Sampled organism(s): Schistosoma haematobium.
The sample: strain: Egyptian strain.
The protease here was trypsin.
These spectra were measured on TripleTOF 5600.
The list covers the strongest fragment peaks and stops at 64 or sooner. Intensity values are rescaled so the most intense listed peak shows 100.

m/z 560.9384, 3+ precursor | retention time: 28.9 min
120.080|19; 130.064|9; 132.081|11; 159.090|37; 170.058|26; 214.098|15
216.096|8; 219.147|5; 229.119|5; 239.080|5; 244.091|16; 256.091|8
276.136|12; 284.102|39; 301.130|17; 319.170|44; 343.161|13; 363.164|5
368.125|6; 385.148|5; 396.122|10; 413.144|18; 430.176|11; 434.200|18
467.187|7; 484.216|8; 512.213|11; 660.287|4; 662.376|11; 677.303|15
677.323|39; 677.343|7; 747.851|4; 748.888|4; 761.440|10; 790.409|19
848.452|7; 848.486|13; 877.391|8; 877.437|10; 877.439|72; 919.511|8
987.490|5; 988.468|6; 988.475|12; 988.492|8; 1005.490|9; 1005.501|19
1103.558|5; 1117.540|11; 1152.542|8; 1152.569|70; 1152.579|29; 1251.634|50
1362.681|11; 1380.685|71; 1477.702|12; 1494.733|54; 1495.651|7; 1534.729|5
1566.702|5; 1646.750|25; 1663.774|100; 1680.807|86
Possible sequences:
#1 WNEVFQSIDKDGSR: very high
Precursor error: +1.8 ppm | Share of listed intensity explained: 60% | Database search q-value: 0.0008 | Measured neutral mass: 1679.793 Da
Explained peaks:
y3	319.170
y4	434.200
y6	677.323
y7	790.409
y8	877.437
y9	1005.501
y10	1152.569
y11	1251.634
y12	1380.685
y13	1494.733
y13^2	747.851
b2	301.130
b3	430.176
y6-17	660.287
y9-18	987.490
y9-17	988.468
y12-18	1362.681
y13-17	1477.702
b2-17	284.102
b3-17	413.144
b4-17	512.213
prec	1680.807
int QS	216.096
int EV	229.119
int NE	244.091
int FQ	276.136
int NEV	343.161
int FQS	363.164
F immonium	120.080
W immonium	159.090